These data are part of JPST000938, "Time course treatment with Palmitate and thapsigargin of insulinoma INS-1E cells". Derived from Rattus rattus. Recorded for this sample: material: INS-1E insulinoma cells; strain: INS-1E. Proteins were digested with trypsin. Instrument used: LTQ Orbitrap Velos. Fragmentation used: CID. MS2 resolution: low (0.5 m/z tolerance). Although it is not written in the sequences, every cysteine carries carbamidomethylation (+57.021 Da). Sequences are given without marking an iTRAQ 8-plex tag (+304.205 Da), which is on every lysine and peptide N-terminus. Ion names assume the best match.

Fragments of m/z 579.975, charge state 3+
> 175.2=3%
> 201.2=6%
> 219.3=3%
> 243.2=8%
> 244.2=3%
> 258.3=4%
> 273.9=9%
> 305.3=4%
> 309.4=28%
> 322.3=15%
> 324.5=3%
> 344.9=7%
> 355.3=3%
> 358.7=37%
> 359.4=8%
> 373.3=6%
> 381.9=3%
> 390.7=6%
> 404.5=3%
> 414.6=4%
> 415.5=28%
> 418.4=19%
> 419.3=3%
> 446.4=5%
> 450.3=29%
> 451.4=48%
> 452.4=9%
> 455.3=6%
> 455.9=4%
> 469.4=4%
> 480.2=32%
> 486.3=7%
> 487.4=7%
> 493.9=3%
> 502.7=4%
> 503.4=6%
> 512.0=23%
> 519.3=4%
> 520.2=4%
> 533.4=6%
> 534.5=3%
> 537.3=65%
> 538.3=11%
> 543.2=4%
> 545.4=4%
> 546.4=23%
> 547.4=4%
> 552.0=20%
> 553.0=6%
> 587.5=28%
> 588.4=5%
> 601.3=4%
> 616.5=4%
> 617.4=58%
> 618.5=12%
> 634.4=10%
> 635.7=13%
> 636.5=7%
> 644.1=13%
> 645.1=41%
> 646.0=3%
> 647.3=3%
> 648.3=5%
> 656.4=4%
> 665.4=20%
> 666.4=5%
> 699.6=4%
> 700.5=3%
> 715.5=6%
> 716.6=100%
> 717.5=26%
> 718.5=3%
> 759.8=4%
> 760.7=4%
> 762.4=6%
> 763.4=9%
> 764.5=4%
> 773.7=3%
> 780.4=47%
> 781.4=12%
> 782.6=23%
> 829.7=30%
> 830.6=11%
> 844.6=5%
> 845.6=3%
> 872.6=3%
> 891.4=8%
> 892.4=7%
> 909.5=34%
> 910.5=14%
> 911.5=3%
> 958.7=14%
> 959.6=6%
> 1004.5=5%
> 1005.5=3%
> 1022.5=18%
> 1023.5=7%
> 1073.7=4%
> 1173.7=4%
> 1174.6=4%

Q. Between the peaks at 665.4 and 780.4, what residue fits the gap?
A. They sit 115.0 apart, and that matches aspartate (D) (residue mass 115.0).

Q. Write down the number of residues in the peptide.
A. Length: 12 residues.

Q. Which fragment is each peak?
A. y1 175.2, y2 322.3, y3 450.3, y4 537.3, y5 665.4, y6 780.4, y6^2 390.7, y7 909.5, y7^2 455.3, y8 1022.5, y8^2 512.0, b1 418.4, b2 546.4, b2^2 273.9, b3 617.4, b3^2 309.4, b4 716.6, b5 829.7, b5^2 415.5, b6 958.7, b6^2 480.2, b7 1073.7, b9^2 645.1, b11^2 782.6, y4-H2O 519.3, y5-NH3 648.3, y6-NH3 763.4, y7-H2O 891.4, b1+i 419.3, y4+i 538.3, b2+i 547.4, b3+i 618.5, y5+i 666.4, b4+i 717.5, y6-NH3+i 764.5, y6+i 781.4, b5+i 830.6, y7+i 910.5, b6+i 959.6, y8+i 1023.5

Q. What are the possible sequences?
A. IQAVLEDQSQM[Oxidation]R, probability 0.99

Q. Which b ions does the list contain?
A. b1, b2, b3, b4, b5, b6, b7, b9 and b11.

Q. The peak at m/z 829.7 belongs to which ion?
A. It is b5 at m/z 829.7: the first 5 residues (IQAVL), charge 1+.

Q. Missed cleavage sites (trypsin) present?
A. No, none.